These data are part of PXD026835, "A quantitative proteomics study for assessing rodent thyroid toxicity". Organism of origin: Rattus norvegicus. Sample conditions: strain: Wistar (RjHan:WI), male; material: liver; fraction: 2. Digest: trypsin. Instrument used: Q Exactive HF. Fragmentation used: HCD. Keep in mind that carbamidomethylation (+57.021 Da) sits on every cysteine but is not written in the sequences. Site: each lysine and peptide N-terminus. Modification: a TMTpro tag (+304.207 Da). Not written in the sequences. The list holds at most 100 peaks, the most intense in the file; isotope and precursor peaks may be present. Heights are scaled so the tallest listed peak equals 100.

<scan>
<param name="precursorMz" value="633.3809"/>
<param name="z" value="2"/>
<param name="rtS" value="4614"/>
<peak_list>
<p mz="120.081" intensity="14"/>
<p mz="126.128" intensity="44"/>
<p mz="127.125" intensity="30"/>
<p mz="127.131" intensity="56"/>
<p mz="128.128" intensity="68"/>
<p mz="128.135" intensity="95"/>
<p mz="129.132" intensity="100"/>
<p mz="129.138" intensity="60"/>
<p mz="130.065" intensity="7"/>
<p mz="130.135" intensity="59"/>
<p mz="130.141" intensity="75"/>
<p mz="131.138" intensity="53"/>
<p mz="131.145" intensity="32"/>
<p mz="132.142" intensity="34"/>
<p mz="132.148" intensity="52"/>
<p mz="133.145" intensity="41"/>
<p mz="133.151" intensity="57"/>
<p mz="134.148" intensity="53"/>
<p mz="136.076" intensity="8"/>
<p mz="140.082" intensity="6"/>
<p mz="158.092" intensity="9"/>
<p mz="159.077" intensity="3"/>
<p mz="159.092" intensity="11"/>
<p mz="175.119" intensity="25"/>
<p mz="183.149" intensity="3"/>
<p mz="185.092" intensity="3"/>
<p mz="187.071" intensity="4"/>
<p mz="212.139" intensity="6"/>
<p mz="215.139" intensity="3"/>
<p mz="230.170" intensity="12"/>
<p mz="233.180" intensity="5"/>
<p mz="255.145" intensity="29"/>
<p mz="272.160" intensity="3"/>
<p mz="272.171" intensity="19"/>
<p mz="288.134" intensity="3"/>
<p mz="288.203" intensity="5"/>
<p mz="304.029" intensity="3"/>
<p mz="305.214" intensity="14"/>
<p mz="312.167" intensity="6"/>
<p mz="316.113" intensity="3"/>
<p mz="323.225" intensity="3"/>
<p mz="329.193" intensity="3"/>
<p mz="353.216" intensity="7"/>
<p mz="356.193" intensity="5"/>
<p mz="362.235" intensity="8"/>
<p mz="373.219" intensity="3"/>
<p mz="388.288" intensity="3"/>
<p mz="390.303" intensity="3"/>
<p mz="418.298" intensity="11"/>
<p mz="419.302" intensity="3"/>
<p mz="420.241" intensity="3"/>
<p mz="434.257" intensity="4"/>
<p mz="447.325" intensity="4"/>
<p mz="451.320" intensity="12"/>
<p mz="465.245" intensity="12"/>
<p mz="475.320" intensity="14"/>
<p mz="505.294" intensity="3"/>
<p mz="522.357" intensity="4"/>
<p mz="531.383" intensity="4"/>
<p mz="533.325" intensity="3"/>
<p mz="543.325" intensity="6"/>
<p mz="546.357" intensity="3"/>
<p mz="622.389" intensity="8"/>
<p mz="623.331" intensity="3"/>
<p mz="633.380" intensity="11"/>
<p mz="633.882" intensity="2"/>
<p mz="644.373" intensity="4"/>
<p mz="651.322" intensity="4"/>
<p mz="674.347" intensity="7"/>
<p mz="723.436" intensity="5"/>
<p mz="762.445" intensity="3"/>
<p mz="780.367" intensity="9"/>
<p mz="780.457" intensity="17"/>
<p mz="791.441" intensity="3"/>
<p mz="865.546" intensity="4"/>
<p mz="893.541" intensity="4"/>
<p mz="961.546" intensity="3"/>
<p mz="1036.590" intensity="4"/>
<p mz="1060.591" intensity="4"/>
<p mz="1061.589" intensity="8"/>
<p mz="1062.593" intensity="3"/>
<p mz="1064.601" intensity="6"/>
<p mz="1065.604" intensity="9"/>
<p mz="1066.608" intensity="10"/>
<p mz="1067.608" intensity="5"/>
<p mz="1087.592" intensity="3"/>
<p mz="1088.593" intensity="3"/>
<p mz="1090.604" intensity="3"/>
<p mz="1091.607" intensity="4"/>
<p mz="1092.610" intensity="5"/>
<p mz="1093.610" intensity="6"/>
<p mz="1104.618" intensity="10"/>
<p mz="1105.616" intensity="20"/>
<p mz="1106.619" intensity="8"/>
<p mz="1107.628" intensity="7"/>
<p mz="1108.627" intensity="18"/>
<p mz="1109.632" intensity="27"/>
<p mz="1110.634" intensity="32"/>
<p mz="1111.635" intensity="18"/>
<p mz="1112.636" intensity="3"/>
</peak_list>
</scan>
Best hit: GLFTGLTPR [firm, 99%]
Formula: C52[13C]7H97N13[15N]2O15
Monoisotopic mass: 1264.7464 Da
Matched intensity: 73%
Observed mass: 1264.747 Da
Order taken from the database: none
Annotated peaks:
- y1, 175.119
- y2, 272.171
- y3, 373.219
- y5, 543.325
- y6, 644.373
- y7, 791.441
- b1, 362.235
- b2, 475.320
- b3, 622.389
- b4, 723.436
- b5, 780.457
- b6, 893.541
- y1-NH3, 158.092
- y2-NH3, 255.145
- y3-NH3, 356.193
- b5-H2O, 762.445
- a2, 447.325
- a6, 865.546
- p++, 633.380
- internal TGL, 272.160
- immonium F, 120.081
- cleaved tag, 305.214
- reporter ion, 126.128
- reporter ion, 127.125
- reporter ion, 127.131
- reporter ion, 128.128
- reporter ion, 128.135
- reporter ion, 129.132
- reporter ion, 129.138
- reporter ion, 130.135
- reporter ion, 130.141
- reporter ion, 131.138
- reporter ion, 131.145
- reporter ion, 132.142
- reporter ion, 132.148
- reporter ion, 133.145
- reporter ion, 133.151
- reporter ion, 134.148
- p++ iso1, 633.882